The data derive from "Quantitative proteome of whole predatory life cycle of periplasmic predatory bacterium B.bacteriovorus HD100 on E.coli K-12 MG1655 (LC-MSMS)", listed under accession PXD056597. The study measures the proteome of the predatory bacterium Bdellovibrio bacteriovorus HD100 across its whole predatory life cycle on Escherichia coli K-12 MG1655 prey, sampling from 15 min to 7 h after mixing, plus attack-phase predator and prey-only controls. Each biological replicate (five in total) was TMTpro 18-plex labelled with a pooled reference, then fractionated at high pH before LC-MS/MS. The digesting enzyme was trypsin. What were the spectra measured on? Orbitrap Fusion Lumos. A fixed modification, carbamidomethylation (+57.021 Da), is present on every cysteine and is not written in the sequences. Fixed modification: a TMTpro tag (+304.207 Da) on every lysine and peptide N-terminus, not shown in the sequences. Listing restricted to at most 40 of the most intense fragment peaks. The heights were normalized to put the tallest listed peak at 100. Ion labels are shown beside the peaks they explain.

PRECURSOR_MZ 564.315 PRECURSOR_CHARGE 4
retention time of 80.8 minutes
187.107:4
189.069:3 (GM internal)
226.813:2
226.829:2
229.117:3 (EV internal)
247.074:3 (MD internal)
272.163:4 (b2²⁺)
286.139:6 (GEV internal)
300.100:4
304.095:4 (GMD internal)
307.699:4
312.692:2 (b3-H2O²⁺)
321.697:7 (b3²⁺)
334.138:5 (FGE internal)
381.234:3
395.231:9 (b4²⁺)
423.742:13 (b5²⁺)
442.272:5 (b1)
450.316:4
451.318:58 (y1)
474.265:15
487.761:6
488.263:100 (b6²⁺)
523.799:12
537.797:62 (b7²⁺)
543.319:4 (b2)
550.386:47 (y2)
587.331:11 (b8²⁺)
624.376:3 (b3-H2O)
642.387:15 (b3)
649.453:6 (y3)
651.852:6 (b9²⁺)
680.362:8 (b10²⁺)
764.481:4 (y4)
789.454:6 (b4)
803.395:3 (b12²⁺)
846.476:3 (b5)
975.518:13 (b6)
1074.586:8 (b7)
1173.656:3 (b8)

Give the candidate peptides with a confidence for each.
HTVFGEVVEGMDVVK [confident]

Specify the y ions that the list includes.
y1, y2, y3 and y4.

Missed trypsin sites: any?
Count: 0.

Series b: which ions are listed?
b1, b2, b3, b4, b5, b6, b7, b8, b9, b10 and b12.